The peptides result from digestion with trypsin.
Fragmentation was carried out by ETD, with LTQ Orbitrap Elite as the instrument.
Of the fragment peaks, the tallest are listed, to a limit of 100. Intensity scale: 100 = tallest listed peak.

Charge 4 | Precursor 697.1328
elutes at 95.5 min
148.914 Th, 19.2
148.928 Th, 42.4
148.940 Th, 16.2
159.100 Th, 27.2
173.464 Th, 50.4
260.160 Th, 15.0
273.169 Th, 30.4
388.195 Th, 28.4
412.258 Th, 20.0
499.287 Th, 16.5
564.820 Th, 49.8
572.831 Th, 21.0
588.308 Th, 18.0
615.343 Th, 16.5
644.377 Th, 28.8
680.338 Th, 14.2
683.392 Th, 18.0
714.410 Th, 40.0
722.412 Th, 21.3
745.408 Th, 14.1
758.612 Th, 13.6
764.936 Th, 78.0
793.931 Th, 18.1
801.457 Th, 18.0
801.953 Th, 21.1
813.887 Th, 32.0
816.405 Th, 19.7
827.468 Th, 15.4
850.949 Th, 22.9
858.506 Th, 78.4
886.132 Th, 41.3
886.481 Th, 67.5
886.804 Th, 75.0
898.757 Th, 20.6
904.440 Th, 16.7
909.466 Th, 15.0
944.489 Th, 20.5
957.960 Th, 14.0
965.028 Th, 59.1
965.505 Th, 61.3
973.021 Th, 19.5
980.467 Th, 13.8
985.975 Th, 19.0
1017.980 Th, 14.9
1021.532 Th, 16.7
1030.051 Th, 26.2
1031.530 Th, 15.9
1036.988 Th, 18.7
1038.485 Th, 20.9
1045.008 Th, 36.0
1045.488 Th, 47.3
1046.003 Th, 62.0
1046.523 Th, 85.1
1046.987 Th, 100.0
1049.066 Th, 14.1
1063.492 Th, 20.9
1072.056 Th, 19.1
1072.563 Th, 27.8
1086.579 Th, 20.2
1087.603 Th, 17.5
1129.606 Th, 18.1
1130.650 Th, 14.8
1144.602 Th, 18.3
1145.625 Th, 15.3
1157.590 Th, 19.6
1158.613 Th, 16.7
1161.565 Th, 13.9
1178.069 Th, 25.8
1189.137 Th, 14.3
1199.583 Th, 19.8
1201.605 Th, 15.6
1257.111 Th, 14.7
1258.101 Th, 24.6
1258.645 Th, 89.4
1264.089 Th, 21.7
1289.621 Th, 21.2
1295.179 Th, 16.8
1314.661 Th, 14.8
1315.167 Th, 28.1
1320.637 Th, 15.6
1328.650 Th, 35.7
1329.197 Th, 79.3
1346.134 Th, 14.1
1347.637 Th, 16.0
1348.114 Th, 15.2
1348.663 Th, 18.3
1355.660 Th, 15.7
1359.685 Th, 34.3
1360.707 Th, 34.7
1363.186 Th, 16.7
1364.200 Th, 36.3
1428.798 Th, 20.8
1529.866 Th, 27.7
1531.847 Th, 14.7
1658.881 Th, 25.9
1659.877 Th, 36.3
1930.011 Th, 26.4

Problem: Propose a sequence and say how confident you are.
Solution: IELDRTIMPDGTVVTTVTTVQSRPR [0.90]

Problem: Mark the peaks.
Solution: c11 1258.645 | c7 858.506 | z14 2+ 764.936 | z10 2+ 564.820 | z24 3+ 886.132 | z13 2+ 714.410 | c15 isotope 1659.877 | c12 1359.685 | c5 644.377 | z20 2+ isotope 1072.563 | z14+H 1529.866 | z1 159.100 | z18+H 1930.011 | c15 1658.881 | z16 2+ 850.949 | c9 1086.579 | z3 412.258 | z20 2+ 1072.056 | c21 2+ 1144.602 | z19 2+ 1021.532 | z11 2+ 615.343 | z4 499.287 | c10 1201.605 | z7 827.468 | c2 260.160 | c12 2+ 680.338 | c6 745.408

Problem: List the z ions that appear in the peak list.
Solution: z1, z3, z4, z7, z10, z11, z13, z14, z16, z19, z20 and z24.

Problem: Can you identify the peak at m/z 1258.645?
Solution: Ion c11 is the peak at m/z 1258.645: the first 11 residues (IELDRTIMPDG), charge 1+.